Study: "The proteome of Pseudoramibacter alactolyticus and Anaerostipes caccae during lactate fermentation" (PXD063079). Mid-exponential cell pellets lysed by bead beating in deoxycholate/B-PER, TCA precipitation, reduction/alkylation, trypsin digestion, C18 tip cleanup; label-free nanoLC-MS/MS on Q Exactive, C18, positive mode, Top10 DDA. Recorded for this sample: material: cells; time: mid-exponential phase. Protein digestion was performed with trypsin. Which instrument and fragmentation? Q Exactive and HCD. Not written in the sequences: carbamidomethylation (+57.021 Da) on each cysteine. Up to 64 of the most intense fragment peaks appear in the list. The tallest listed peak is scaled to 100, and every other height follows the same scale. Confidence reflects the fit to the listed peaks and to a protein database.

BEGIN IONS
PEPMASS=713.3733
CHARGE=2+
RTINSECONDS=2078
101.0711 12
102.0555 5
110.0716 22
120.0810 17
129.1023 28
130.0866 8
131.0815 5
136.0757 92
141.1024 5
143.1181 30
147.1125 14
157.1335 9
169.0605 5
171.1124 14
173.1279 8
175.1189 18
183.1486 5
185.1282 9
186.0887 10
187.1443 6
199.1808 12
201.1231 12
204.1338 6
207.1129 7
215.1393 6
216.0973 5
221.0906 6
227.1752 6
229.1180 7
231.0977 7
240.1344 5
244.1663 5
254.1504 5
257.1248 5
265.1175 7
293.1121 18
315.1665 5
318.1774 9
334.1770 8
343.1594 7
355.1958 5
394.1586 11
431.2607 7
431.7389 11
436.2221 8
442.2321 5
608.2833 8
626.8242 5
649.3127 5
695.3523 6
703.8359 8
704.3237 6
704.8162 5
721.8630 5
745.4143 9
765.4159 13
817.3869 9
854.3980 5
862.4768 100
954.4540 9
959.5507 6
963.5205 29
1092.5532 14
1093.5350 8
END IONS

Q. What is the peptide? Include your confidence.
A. GIYETPGGSILYR (prob. 0.99)

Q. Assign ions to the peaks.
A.
  102.0555 imm. E
  136.0757 imm. Y
  143.1181 a2
  171.1124 b2
  173.1279 SI-CO internal
  175.1189 y1
  199.1808 IL-CO internal
  201.1231 SI internal
  227.1752 IL internal
  231.0977 ET internal
  265.1175 YE-CO internal
  293.1121 YE internal
  315.1665 GGSI internal
  334.1770 b3
  394.1586 YET internal
  431.7389 y8++
  765.4159 y7
  862.4768 y8
  963.5205 y9
  1092.5532 y10